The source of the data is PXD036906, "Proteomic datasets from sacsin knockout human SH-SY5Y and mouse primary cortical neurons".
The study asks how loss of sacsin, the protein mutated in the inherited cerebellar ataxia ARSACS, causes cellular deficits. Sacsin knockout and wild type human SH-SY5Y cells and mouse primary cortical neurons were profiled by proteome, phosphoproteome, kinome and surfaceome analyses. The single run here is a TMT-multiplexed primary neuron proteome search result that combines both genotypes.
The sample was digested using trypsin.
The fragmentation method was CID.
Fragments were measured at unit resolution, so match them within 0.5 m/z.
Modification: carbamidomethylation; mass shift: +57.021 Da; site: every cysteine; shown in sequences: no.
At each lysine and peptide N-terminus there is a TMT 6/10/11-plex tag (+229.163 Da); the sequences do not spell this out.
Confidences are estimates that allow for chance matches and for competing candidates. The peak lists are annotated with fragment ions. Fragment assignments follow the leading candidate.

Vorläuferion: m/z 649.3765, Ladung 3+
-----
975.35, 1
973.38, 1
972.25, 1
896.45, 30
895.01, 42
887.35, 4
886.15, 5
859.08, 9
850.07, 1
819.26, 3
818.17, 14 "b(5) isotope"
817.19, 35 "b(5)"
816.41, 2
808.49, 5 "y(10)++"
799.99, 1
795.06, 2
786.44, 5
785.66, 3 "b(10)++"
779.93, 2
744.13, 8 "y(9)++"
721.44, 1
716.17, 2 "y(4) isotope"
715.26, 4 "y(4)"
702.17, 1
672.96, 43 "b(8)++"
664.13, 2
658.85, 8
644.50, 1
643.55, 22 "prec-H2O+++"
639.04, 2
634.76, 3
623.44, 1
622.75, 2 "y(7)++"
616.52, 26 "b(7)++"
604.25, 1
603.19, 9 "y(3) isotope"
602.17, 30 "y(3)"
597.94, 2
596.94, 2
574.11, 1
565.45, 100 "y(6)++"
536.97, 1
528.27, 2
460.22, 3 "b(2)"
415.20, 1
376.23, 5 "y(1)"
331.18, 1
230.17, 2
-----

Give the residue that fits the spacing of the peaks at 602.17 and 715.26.
It works out to 113.09, which fits leucine or isoleucine (L/I) (residue mass 113.08).

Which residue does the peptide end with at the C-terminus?
It is lysine (K).

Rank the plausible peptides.
TENQDGKIPEK (prob. 99%)